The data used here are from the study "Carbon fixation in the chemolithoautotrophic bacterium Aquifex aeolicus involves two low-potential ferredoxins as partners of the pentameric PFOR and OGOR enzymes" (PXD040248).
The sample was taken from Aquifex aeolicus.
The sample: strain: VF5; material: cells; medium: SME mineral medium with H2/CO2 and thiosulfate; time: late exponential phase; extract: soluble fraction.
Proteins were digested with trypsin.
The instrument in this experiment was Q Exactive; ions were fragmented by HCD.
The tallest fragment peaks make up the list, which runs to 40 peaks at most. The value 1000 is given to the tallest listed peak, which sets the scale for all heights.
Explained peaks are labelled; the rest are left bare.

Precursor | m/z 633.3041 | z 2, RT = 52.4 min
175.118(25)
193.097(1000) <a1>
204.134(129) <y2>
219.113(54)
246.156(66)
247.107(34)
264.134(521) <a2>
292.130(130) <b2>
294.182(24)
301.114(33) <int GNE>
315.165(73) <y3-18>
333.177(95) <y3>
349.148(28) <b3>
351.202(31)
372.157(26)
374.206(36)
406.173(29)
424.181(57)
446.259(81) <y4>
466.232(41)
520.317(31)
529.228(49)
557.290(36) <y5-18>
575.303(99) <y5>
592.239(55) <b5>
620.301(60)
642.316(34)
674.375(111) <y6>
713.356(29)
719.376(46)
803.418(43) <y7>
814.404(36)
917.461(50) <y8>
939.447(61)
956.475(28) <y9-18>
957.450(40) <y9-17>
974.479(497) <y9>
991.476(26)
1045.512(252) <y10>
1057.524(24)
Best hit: [Carbamidomethyl]-YAGNEVEIEGK - 0.80; anything else - 0.20